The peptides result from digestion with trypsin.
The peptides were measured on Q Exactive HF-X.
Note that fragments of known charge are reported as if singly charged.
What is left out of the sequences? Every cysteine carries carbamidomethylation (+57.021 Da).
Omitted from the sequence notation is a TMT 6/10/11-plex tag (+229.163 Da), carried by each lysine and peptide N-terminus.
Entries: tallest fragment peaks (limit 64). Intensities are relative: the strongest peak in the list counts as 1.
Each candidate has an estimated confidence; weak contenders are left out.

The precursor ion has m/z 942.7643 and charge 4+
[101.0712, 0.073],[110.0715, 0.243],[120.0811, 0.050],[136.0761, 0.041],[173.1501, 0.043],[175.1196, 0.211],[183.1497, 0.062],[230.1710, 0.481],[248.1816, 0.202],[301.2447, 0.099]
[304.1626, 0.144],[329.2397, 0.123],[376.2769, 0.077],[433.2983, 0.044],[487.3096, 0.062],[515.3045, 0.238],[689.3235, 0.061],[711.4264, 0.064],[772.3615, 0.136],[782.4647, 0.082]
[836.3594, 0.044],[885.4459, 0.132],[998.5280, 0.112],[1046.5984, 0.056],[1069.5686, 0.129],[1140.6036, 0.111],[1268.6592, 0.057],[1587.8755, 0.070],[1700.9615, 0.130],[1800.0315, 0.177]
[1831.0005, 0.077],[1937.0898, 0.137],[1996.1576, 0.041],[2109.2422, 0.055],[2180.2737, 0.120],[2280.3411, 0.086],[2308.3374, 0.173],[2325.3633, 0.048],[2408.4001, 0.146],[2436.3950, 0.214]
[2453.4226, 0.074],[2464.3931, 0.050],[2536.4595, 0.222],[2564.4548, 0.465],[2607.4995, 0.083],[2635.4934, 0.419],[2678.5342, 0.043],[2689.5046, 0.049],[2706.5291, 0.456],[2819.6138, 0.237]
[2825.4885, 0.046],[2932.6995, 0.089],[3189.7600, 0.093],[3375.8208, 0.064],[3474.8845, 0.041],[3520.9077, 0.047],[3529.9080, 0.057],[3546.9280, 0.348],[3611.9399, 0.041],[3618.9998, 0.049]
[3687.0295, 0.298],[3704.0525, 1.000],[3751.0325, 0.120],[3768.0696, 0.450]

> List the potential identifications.
VGEPVALSEEERLKLAQQQAALLM(ox)QQEER - 99%

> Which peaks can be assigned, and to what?
175.1196 (y1), 304.1626 (y2), 689.3235 (y5), 836.3594 (y6), 329.2397 (b1), 515.3045 (b3), 711.4264 (b5), 782.4647 (b6), 1996.1576 (b14), 2109.2422 (b15), 2180.2737 (b16), 2308.3374 (b17), 2436.3950 (b18), 2564.4548 (b19), 2635.4934 (b20), 2706.5291 (b21), 2819.6138 (b22), 2932.6995 (b23), 772.3615 (y6-CH4SO), 885.4459 (y7-CH4SO), 998.5280 (y8-CH4SO), 1069.5686 (y9-CH4SO), 1140.6036 (y10-CH4SO), 1268.6592 (y11-CH4SO), 2464.3931 (y19-CH4SO), 3375.8208 (y28-CH4SO), 2689.5046 (b21-NH3), 3189.7600 (b25-H2O), 301.2447 (a1), 487.3096 (a3), 2280.3411 (a17), 2408.4001 (a18), 2536.4595 (a19), 2607.4995 (a20), 2678.5342 (a21), 3768.0696 (parent), 101.0712 (imm(Q)), 230.1710 (cleaved tag)

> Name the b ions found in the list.
b1, b3, b5, b6, b14, b15, b16, b17, b18, b19, b20, b21, b22 and b23.

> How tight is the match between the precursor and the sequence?
The deviation from the calculated m/z of 942.7646 is -0.3 ppm.